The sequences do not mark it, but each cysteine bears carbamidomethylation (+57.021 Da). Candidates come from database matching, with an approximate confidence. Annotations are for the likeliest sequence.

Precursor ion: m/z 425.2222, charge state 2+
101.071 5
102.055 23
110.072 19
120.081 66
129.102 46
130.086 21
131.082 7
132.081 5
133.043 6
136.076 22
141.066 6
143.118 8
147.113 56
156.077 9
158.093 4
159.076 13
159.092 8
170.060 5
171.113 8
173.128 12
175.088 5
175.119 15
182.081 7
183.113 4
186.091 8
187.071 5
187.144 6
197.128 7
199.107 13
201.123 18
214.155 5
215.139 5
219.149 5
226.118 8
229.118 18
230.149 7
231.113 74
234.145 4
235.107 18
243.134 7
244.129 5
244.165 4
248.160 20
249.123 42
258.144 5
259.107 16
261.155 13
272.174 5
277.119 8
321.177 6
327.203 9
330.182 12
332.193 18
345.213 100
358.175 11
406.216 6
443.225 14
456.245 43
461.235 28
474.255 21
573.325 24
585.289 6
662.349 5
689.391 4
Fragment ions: a(1) at 102.055 | F immonium at 120.081 | y(1)-H2O at 129.102 | y(1)-NH3 at 130.086 | y(1) at 147.113 | int. PT-CO at 171.113 | int. PT at 199.107 | y(4)-NH3^2 at 229.118 | y(2)-H2O at 230.149 | y(2) at 248.160 | a(2) at 249.123 | b(2)-H2O at 259.107 | b(2) at 277.119 | y(3)-H2O at 327.203 | y(3) at 345.213 | b(3)-H2O at 358.175 | y(4)-H2O at 456.245 | y(4) at 474.255 | y(5) at 573.325
Rank 1: EFVEPTK (confident)
Chemical formula: C39H60N8O13; Calculated mass: 848.4280 Da; Precursor mass error: +2.2 ppm; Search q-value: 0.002; Residues the ladder does not order: E1-F2

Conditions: Organism: Arabidopsis thaliana. Conditions of this sample: material: anthers; time: flower stage 12-15; genotype: QQS overexpression (35S:QQS-Flag); extract: anti-FLAG immunoprecipitation. Proteolysis: trypsin. Acquisition: HCD on LTQ.